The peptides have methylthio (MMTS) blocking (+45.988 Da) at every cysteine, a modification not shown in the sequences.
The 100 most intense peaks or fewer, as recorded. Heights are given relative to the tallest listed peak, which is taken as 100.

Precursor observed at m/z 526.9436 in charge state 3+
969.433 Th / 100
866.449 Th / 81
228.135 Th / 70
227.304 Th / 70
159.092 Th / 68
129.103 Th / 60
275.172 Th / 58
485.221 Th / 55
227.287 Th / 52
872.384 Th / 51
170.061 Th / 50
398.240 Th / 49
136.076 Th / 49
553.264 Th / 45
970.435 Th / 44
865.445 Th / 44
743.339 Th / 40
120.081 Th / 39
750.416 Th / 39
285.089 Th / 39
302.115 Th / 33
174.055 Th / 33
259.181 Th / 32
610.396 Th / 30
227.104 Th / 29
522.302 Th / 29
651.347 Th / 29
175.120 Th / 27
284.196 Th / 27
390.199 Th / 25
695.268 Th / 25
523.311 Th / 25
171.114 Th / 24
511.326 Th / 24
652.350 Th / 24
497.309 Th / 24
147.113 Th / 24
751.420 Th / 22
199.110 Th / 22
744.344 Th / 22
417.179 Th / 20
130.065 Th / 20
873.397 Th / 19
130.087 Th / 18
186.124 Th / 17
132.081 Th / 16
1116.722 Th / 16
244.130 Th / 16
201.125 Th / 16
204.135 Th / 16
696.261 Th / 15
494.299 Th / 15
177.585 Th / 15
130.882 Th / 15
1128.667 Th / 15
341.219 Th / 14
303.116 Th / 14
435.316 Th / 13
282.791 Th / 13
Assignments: 147.113 y1 | 204.135 y2 | 275.172 y3 | 390.199 y4 | 553.264 y5 | 743.339 y6 | 872.384 y7 | 969.433 y8 | 485.221 y8^2 | 171.114 b2 | 284.196 b3 | 511.326 b5 | 610.396 b6 | 129.103 y1-18 | 130.087 y1-17 | 186.124 y2-18 | 494.299 b5-17 | 341.219 internal IIN | 398.240 internal GIIN | 417.179 internal PEW(kyn) | 695.268 internal PEW(kyn)YD | 136.076 immonium Y | 159.092 immonium W | 744.344 y6 13C | 970.435 y8 13C
Sequences that fit: {"IGIINVPEW(kyn)YDAGK": "90%"}
Molecular formula: C73H111N17O22
Theoretical neutral mass: 1577.8090 Da
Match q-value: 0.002
Residues whose order the peaks leave open: I1-G2, I4-N5

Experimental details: Source species: Arabidopsis thaliana. Experimental condition: strain: Col-0; material: seedlings, 7-day-old; extract: streptavidin pull-down of biotinylated proteins, on-bead trypsin digest. For digestion, trypsin was used. Measured on Orbitrap Exploris 480 (HCD).